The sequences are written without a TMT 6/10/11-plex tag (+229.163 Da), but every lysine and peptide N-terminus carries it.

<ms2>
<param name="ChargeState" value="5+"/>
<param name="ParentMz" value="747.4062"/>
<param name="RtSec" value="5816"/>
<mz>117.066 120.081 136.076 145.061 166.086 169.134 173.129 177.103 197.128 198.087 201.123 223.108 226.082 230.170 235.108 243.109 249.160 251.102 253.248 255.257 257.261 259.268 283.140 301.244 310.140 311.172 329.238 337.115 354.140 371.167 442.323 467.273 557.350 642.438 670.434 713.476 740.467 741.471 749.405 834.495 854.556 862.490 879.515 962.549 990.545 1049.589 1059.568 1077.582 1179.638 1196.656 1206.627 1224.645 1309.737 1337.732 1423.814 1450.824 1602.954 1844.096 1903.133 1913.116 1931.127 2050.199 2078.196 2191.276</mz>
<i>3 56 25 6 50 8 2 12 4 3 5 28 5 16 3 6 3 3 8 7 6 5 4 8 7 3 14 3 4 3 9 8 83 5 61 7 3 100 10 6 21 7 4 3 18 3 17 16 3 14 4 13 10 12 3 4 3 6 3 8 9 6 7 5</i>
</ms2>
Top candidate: VLDLAIPVNRPGQLQSFLLSGNQNQQSYLSGF
ID confidence: 90%
Lower-ranked matches: none in contention
Elemental formula: C165[13C]4H267N44[15N]O50; Calculated mass: 3731.9838 Da; Matched intensity: 74%; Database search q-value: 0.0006; Precursor neutral mass: 3731.995 Da; Specificity: one end was not made by the enzyme
Ion assignments:
internal SG-CO	117.066
immonium F	120.081
immonium Y	136.076
internal SG	145.061
y1	166.086
internal PV-CO	169.134
internal LS-CO	173.129
internal PV	197.128
internal LS	201.123
y2	223.108
cleaved tag	230.170
internal SF	235.108
internal NQ	243.109
internal SY	251.102
internal PGQ	283.140
a1	301.244
y3	310.140
internal PVN	311.172
b1	329.238
internal QNQ	371.167
b2	442.323
internal PVNR	467.273
b3	557.350
a4	642.438
b4	670.434
a5	713.476
b5	741.471
b6	854.556
b13	1602.954
b15	1844.096
a16	1903.133
b16-H2O	1913.116
b16	1931.127
a17	2050.199
b17	2078.196
b18	2191.276

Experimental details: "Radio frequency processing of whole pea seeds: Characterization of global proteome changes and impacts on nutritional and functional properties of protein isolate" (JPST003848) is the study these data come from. Sample: Lathyrus oleraceus subsp. oleraceus. Sample conditions: material: seed protein isolate. Enzyme: trypsin. The peptides were measured on Q Exactive.